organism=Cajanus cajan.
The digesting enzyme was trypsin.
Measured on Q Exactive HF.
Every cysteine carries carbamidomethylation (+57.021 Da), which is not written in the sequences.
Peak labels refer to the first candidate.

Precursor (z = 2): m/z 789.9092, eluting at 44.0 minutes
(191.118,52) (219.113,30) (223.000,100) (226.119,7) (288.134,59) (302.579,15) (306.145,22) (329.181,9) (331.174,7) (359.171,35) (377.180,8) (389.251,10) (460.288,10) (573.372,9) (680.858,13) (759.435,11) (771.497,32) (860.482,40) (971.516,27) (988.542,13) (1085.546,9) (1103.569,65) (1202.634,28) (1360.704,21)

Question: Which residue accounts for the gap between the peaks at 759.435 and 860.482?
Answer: The residue mass of threonine (T) is 101.048, which matches the gap of 101.047.

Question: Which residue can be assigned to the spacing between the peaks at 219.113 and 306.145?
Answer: They sit 87.032 apart, and that matches serine (S) (residue mass 87.032).

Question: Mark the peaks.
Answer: 191.118 a2 | 219.113 b2 | 288.134 b3-18 | 306.145 b3 | 359.171 b4-18 | 377.180 b4 | 389.251 y3 | 460.288 y4 | 573.372 y5 | 680.858 y13(2+) | 759.435 y7 | 860.482 y8 | 971.516 y9-17 | 988.542 y9 | 1103.569 y10 | 1202.634 y11 | 1360.704 y13

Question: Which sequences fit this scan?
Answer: AFSAVDQTGELANKK
Confidence: near certain, 99%

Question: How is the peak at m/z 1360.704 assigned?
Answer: The peak at m/z 1360.704 is y13: the last 13 residues (SAVDQTGELANKK), charge 1+.

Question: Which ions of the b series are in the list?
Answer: b2, b3 and b4.